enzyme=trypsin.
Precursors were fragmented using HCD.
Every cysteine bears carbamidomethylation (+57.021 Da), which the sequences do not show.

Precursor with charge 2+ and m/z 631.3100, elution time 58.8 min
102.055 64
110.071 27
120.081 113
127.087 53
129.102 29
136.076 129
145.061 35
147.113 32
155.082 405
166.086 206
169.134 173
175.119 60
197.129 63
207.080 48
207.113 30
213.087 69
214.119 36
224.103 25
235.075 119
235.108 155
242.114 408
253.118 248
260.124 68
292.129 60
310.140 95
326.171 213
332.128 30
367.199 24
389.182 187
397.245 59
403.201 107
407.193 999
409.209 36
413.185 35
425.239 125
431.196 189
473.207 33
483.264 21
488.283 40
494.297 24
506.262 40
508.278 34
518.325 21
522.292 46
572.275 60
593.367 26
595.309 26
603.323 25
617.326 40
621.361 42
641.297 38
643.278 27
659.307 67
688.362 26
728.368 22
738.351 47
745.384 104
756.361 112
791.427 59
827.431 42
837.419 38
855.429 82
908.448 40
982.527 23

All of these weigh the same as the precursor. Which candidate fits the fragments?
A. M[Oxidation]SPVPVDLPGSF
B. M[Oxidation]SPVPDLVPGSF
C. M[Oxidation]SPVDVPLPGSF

B (M[Oxidation]SPVPDLVPGSF). Ion matches (b and y): 8 for A, 11 for B and 9 for C.

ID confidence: 98%
Fragment matches: 120.081 = imm(F), 127.087 = PG-CO internal, 145.061 = GS internal, 155.082 = PG internal, 166.086 = y1, 169.134 = PV-CO internal, 197.129 = PV internal, 207.080 = a2, 213.087 = PD internal, 224.103 = PGS-H2O internal, 235.075 = b2, 235.108 = y2-H2O, 242.114 = PGS internal, 253.118 = y2, 292.129 = y3-H2O, 310.140 = y3, 326.171 = PDL internal, 332.128 = b3, 367.199 = b4-CH4SO, 389.182 = y4-H2O, 403.201 = a4, 407.193 = y4, 409.209 = PVPD internal, 413.185 = b4-H2O, 425.239 = VPDL internal, 431.196 = b4, 506.262 = y5, 522.292 = PVPDL internal, 621.361 = PVPDLV internal, 643.278 = b6, 728.368 = a7, 738.351 = b7-H2O, 756.361 = b7, 791.427 = b8-CH4SO, 827.431 = a8, 837.419 = b8-H2O, 855.429 = b8